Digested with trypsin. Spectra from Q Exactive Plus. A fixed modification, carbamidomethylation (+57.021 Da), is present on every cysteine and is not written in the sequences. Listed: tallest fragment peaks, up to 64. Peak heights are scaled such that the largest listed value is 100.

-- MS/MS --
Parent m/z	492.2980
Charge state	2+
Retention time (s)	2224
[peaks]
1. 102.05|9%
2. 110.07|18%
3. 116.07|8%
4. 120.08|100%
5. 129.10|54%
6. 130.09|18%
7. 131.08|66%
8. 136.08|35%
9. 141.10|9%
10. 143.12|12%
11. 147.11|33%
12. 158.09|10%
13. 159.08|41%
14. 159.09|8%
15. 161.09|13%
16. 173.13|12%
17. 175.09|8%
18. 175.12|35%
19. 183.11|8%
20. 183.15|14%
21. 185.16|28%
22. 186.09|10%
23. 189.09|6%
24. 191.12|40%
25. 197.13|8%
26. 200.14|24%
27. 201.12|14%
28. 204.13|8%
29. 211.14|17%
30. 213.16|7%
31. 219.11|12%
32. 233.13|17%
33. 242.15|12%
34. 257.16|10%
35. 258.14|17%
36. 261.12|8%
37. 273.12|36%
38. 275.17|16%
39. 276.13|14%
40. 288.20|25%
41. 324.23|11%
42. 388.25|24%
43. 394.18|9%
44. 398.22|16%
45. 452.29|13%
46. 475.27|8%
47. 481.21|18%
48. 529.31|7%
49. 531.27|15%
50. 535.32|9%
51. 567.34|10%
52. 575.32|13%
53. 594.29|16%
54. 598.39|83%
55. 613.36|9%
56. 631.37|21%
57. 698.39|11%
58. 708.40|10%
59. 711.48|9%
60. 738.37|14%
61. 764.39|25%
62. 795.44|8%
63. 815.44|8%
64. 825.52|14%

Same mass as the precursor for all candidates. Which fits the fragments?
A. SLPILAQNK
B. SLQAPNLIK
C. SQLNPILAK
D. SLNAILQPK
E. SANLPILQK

Answer: E (SANLPILQK). Compare the matched b and y ions: 2 for A, 2 for B, 1 for C, 3 for D and 8 for E.

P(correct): 0.99
Fragment assignments: 129.10 (y1-H2O) | 130.09 (y1-NH3) | 131.08 (a2) | 147.11 (y1) | 159.08 (b2) | 257.16 (y2-H2O) | 258.14 (y2-NH3) | 273.12 (b3) | 275.17 (y2) | 324.23 (int LPI) | 388.25 (y3) | 452.29 (int PILQ) | 598.39 (y5) | 711.48 (y6) | 825.52 (y7)
Apparently also in the isolation window: AFGLISCSK, charge 2, m/z 491.75; its peaks: 219.11 (b2) | 276.13 (b3) | 394.18 (y3) | 481.21 (y4) | 594.29 (y5) | 764.39 (y7)